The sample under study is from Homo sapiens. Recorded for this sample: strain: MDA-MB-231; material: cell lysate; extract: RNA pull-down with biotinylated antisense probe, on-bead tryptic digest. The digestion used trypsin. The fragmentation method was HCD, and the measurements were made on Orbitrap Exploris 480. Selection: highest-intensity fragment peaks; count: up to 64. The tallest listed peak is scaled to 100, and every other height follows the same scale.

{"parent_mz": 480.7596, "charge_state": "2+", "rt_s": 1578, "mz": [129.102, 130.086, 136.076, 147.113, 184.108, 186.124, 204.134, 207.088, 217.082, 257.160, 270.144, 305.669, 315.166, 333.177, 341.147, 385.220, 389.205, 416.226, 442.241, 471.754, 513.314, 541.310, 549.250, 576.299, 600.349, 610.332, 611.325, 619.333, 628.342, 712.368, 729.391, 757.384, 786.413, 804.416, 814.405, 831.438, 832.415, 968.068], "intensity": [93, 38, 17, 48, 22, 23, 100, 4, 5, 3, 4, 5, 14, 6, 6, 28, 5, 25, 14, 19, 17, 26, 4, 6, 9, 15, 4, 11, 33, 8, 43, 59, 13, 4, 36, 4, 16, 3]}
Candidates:
1. RIDGVSEGK: 99%
Modified residues: none | Formula: C39H69N13O15 | Precursor mass error: +1.1 ppm | Matched intensity: 83% | Bonds covered: 7 of 8 | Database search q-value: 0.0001 | Organism: Homo sapiens | Precursor neutral mass: 959.505 Da | Residues the ladder does not order: I2-D3
Peak annotations:
* 129.10 = y1-18
* 130.09 = y1-17
* 147.11 = y1
* 186.12 = y2-18
* 204.13 = y2
* 217.08 = int(SE)
* 305.67 = b6-18^2
* 315.17 = y3-18
* 333.18 = y3
* 385.22 = b3
* 442.24 = b4
* 471.75 = prec-18^2
* 513.31 = a5
* 541.31 = b5
* 576.30 = y6
* 600.35 = a6
* 610.33 = b6-18
* 628.34 = b6
* 729.39 = a7
* 757.38 = b7
* 786.41 = a8
* 804.42 = y8
* 814.41 = b8